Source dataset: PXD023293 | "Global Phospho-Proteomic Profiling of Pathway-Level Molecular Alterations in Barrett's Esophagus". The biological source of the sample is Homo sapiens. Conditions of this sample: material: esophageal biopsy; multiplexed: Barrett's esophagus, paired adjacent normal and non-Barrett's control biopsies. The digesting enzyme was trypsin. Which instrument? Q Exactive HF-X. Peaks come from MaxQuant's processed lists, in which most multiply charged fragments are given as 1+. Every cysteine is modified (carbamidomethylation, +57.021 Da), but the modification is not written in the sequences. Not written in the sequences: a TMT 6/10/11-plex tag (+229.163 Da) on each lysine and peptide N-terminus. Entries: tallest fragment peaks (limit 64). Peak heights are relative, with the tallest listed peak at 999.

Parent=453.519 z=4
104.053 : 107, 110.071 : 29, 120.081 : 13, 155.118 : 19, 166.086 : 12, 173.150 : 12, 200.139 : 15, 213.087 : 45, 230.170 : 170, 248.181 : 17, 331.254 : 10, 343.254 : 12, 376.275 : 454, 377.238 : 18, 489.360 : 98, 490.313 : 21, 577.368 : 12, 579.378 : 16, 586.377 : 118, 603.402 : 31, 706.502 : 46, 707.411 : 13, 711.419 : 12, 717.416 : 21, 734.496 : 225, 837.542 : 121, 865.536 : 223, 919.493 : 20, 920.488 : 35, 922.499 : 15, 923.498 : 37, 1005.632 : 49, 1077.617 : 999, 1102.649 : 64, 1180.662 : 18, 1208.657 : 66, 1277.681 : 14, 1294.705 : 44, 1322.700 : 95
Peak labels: y_1+ 376.275, y_2+ 489.360, y_3+ 603.402, b_1+ 377.238, b_2+ 734.496, b_3+ 865.536, b_5+ 1077.617, b_6+ 1208.657, b_7+ 1322.700, y_3-NH3+ 586.377, y_4-NH3+ 717.416, a_2+ 706.502, a_3+ 837.542, a_6+ 1180.662, a_7+ 1294.705, int(PD) 213.087, immonium M 104.053, immonium F 120.081, intact tag 230.170
First choice: FKMPDMNIK (secure)
Modifications: only the fixed ones
Chemical formula: C74[13C]12H142N15[15N]3O19S2
Species: Homo sapiens
Neutral mass: 1810.047 Da